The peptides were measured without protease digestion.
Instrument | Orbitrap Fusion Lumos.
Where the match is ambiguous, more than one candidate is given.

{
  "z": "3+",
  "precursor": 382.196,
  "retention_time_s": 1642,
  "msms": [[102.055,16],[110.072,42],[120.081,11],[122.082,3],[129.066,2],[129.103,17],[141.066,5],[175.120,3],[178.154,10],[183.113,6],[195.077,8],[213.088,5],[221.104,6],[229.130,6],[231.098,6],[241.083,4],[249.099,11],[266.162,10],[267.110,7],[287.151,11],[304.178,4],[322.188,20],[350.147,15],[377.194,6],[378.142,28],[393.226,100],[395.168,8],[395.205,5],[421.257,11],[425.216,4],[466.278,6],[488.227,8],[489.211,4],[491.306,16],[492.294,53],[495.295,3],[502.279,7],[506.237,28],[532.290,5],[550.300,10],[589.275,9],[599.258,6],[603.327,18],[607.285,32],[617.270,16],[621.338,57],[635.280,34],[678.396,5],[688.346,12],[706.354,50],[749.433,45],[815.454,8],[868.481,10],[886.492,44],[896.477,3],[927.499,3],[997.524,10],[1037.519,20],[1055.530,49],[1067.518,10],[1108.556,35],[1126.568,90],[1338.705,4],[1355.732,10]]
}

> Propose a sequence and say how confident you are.
EEHKEVFRA
Posterior probability: 99%

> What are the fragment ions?
393.226 (y3), 621.338 (y5), 492.294 (y4), 1055.530 (b8), 749.433 (y6), 886.492 (y7), 110.072 (immonium H), 635.280 (b5-H2O), 378.142 (b3-H2O), 506.237 (b4-H2O), 1037.519 (b8-H2O), 603.327 (y5-H2O), 102.055 (a1), 249.099 (int EH-H2O), 120.081 (immonium F), 868.481 (y7-H2O), 997.524 (y8-H2O), 266.162 (int HK), 267.110 (int EH), 231.098 (a2), 377.194 (int EHK-H2O), 229.130 (y2-NH3), 395.205 (int EHK), 532.290 (int EVFR), 304.178 (int FR), 241.083 (b2-H2O)

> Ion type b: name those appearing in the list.
b8.

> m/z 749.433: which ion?
What appears at m/z 749.433 is y6, namely the last 6 residues (KEVFRA), charge 1+.